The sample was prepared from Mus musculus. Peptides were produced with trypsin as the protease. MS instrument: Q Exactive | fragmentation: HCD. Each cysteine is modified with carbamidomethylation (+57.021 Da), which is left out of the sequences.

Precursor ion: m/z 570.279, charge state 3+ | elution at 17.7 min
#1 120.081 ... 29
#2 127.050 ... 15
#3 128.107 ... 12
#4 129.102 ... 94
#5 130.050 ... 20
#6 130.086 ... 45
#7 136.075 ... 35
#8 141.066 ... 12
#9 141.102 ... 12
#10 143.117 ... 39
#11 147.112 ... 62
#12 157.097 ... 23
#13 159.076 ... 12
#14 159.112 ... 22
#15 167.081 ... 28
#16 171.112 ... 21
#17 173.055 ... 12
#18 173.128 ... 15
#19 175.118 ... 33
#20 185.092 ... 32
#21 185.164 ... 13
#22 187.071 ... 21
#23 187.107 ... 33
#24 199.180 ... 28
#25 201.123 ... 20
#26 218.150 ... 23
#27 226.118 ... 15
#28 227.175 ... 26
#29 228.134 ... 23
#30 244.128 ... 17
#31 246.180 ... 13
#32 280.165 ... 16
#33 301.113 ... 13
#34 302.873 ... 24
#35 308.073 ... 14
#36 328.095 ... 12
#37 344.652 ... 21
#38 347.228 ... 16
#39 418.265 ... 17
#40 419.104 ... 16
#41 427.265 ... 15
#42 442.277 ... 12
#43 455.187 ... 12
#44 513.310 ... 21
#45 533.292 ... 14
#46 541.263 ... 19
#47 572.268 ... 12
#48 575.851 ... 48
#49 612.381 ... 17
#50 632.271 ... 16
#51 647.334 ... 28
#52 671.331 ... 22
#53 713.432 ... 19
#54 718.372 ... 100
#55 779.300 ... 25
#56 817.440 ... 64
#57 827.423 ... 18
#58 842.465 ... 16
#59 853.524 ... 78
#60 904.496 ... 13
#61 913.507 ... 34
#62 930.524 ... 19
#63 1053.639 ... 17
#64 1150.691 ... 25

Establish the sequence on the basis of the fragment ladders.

With m/z 570.279 and charge 3+, the precursor has a neutral mass of 1707.815 Da.

y fragments, read from the C-terminus, starting with one water and one proton (19.018):
y1 147.112: +128.094 = K
y2 246.180: +99.068 = V
y3 347.228: +101.048 = T
y4 418.265: +71.037 = A
y5 533.292: +115.027 = D
y6 647.334: +114.042 = N
y7 718.372: +71.038 = A
y8 817.440: +99.068 = V
y9 930.524: +113.084 = L/I
Last y ion to whole peptide (MH+): 778.30 = an unread stretch

b ladder, starting at 1.007 for a proton, read from the N-terminus:
b2 187.107: +186.100 = possibly S + V
b3 244.128: +57.021 = G
b(n) 632.271: +388.143 = an unread stretch
b(n) 779.300: +147.029 = M(+15.99)

Together the steps give {186.100}G{388.143}M[+15.9949]LVANDATVK, with each open stretch written as its mass. Any L could be I.

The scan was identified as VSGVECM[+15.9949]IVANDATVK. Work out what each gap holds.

186.100 Da is VS, whose residues add up to 186.100.
388.143 Da is VEC[+57.0215], whose residues add up to 388.142.
Its calculated mass is 1707.817 Da, and the precursor gives 1707.815.

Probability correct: 99%
Annotation:
y7	718.372
y1-H2O	129.102
y8	817.440
y1	147.112
y1-NH3	130.086
b2	187.107
y6	647.334
b7	779.300
a2	159.112
y4-NH3++	201.123
y9	930.524
y4	418.265
b3	244.128
y3	347.228
b6	632.271
b3-H2O	226.118
y5	533.292
int AND	301.113
y2	246.180